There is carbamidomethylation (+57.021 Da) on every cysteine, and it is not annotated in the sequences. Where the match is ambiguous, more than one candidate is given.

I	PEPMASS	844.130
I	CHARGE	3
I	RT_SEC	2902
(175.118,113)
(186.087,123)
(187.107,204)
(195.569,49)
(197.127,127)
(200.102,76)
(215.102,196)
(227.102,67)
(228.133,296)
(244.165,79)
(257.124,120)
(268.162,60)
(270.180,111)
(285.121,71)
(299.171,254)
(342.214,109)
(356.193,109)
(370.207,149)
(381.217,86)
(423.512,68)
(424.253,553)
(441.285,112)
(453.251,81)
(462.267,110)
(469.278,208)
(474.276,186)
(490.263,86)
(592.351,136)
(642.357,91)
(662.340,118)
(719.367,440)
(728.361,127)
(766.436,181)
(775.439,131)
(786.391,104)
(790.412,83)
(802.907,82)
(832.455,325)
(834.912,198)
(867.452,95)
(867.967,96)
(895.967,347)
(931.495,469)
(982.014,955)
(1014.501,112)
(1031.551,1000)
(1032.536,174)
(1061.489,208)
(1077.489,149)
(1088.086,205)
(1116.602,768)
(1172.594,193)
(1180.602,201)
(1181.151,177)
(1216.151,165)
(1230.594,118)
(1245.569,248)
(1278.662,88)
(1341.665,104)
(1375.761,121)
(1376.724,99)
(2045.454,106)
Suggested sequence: VAQGLVTAGSDRPYALVIGAESLSR, very strong
Formula: C110H184N32O36 | Matched intensity: 56% | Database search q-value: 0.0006 | Source protein: Beta-ketoacyl-[acyl-carrier-protein] synthase III (fabH, E6MHW9) | Observed mass: 2529.368 Da | Residues the ladder does not order: A2-Q3, S10-D11, P13-V17, A20-E21, S22-S24
What each peak is: 175.118 y1, 186.087 int. QG, 200.102 int. AQ, 257.124 int. AQG, 270.180 int. GLV, 299.171 b3, 356.193 b4, 370.207 int. AQGL, 441.285 a5, 462.267 y4, 469.278 b5, 662.340 y6, 719.367 y7, 766.436 y14++, 832.455 y8, 867.452 y16++, 895.967 y17++, 931.495 y18++, 982.014 y19++, 1031.551 y20++, 1088.086 y21++, 1116.602 y22++, 1216.151 y24++, 1375.761 y13

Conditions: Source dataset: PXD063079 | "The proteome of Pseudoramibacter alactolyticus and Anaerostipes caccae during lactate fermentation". Species in the dataset: Anaerostipes caccae and Pseudoramibacter alactolyticus. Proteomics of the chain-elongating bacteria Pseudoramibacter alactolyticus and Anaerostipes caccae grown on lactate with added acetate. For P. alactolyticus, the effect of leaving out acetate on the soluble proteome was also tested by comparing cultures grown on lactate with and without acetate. Digestion protease: trypsin. Setup: Q Exactive, HCD.